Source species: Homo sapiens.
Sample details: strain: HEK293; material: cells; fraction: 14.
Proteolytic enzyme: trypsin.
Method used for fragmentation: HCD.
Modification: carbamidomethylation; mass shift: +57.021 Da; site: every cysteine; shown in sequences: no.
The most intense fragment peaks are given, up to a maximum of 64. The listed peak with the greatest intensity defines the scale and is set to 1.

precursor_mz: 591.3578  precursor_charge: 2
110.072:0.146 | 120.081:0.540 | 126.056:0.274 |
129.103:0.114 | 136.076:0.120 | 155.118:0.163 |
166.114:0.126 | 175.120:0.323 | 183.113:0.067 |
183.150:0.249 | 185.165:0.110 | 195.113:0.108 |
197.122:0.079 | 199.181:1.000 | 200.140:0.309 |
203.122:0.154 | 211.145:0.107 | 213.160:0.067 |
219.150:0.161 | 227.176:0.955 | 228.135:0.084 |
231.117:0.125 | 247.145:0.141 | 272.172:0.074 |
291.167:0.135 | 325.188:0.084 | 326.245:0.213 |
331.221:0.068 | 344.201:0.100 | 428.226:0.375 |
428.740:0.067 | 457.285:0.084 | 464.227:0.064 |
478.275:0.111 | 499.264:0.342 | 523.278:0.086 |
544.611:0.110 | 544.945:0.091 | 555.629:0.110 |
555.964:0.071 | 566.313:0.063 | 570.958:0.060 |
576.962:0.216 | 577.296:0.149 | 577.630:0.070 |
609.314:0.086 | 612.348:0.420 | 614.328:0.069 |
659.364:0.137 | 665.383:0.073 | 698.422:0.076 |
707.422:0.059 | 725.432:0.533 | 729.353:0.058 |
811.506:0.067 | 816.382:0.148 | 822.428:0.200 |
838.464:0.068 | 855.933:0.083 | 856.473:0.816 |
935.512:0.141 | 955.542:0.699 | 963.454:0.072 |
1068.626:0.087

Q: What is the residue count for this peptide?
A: A total of 11 residues.

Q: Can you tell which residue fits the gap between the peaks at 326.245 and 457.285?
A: Peak-to-peak difference 131.040; matches methionine (M), residue mass 131.040.

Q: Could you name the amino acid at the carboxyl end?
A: K, that is, lysine.

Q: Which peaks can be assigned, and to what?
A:
| m/z | ion |
|---|---|
| 291.167 | y3 |
| 428.226 | y4 |
| 499.264 | y5 |
| 612.348 | y6 |
| 725.432 | y7 |
| 856.473 | y8 |
| 428.740 | y8(2+) |
| 955.542 | y9 |
| 478.275 | y9(2+) |
| 1068.626 | y10 |
| 227.176 | b2 |
| 326.245 | b3 |
| 457.285 | b4 |
| 129.103 | y1-18 |
| 707.422 | y7-18 |
| 838.464 | y8-18 |
| 199.181 | a2 |
| 185.165 | int. LV-28 |
| 203.122 | int. VM-28 |
| 213.160 | int. LV |
| 231.117 | int. VM |
| 344.201 | int. LVM |
| 110.072 | immonium H |

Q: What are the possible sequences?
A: LLVMLLAHGSK, probability 99%

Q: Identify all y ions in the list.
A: y3, y4, y5, y6, y7, y8, y9 and y10.

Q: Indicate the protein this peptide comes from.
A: Arf-GAP with GTPase, ANK repeat and PH domain-containing protein 3 (AGAP3, Q96P47), residues 764 to 774.

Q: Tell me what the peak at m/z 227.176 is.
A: Assignment for m/z 227.176: b2, i.e. the first 2 residues (LL), charge 1+.

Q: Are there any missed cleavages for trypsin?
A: None present.